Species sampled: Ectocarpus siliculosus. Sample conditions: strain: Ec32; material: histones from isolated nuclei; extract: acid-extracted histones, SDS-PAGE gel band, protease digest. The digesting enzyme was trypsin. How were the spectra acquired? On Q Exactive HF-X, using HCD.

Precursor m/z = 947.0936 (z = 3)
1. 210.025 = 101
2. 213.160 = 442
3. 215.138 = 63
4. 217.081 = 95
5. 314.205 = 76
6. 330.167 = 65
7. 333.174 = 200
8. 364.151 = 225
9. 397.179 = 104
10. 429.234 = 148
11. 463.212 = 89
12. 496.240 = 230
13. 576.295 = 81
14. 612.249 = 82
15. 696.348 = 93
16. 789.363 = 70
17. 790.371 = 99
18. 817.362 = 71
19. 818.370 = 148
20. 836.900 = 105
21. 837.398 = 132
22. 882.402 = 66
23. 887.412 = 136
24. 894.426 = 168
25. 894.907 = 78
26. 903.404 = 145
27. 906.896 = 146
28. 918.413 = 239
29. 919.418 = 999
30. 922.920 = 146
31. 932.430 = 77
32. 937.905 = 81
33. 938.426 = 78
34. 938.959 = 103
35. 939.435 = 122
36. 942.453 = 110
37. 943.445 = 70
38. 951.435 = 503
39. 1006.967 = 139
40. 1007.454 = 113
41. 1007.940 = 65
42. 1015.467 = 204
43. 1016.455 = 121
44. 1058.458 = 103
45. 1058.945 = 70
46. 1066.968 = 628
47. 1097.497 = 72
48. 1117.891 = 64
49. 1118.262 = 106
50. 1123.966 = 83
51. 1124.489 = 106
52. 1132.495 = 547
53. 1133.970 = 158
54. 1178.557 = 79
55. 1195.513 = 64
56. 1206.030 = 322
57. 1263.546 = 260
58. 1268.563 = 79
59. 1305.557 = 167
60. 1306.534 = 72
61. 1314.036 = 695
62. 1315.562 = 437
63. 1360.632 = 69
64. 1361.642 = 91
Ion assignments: y3+ +GEK at 333.174; y4+ +Y at 496.240; y6+ +SI at 696.348; y9+ +GGE at 939.435; y11+ +GT at 1097.497; y13+ +GN at 1268.563; y16++ +FTR at 836.900; y17++ +D at 894.426; y18++ +G at 922.920; y19++ +G at 951.435; y20++ +Q at 1015.467; y21++ +C at 1066.968; y22++ +M at 1132.495; y23++ +F at 1206.030; y24++ +D at 1263.546; y25++ +T at 1314.036; b2+ +VI at 213.160; b3+ +T at 314.205; b4+ +D at 429.234; b5+ +F at 576.295; b8+ +MCQ at 938.426; b20++ at 1007.940; y20-NH3++ at 1006.967; y21-NH3++ at 1058.458; y22-NH3++ at 1123.966; y25-NH3++ at 1305.557; int(IT) at 215.138; int(TD) at 217.081; int(ITD) at 330.167; int(TDF) at 364.151; y16++ iso1 at 837.398
Plausible peptides:
1) VITDFMCQGGDFTRGNGTGGESIYGEK - 0.99
Modified residues: none | Molecular formula: C120H183N33O43S2 | Calculated mass: 2838.2589 Da | Mass error: +0.0 ppm | Intensity explained: 58% | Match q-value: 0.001 | Protein match: Peptidyl-prolyl cis-trans isomerase (Esi_0014_0052, D8LET8) | Species: Ectocarpus siliculosus | Residues the ladder does not order: V1-I2, F12-R14, G15-N16, G17-T18, S22-I23, G25-K27